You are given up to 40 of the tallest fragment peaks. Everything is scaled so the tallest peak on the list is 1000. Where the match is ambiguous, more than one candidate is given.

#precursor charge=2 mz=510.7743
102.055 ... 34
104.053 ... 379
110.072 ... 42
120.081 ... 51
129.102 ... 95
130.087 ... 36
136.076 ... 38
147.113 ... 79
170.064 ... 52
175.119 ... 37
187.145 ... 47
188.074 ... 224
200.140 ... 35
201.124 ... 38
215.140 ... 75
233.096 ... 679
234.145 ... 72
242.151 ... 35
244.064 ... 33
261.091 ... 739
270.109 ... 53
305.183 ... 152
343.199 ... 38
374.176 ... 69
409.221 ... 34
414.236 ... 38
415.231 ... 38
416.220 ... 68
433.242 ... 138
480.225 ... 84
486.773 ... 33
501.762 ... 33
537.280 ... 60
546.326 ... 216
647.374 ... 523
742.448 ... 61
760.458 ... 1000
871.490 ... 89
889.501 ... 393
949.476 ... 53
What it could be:
* MELTLQASK, almost certain, 99%
Calculated mass: 1019.5321 Da | Precursor mass error: +1.9 ppm | Share of listed intensity explained: 84% | Bond coverage: 8 of 8 | Organism: Cricetulus griseus | Precursor neutral mass: 1019.534 Da
Marked peaks: y1 = 147.113, y2 = 234.145, y3 = 305.183, y4 = 433.242, y5 = 546.326, y6 = 647.374, y7 = 760.458, y8 = 889.501, b2 = 261.091, b3 = 374.176, y1-H2O = 129.102, y1-NH3 = 130.087, y4-H2O = 415.231, y7-H2O = 742.448, y8-H2O = 871.490, a2 = 233.096, LT-CO internal = 187.145, LT internal = 215.140, LQ internal = 242.151, TLQ internal = 343.199, TLQA internal = 414.236, imm. E = 102.055, imm. M = 104.053

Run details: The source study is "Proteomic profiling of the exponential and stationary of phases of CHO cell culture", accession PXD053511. Sample origin: Cricetulus griseus. Experimental condition: strain: CHO-K1GS (non-antibody producing); material: cell pellet; medium: CD FortiCHO with 4 mM L-glutamine; treatment: cycloheximide before harvest; dose: 100 µg/ml for 5 min; time: 96 h (exponential phase). Protease: trypsin. Instrument: Orbitrap Eclipse (fragmentation by HCD).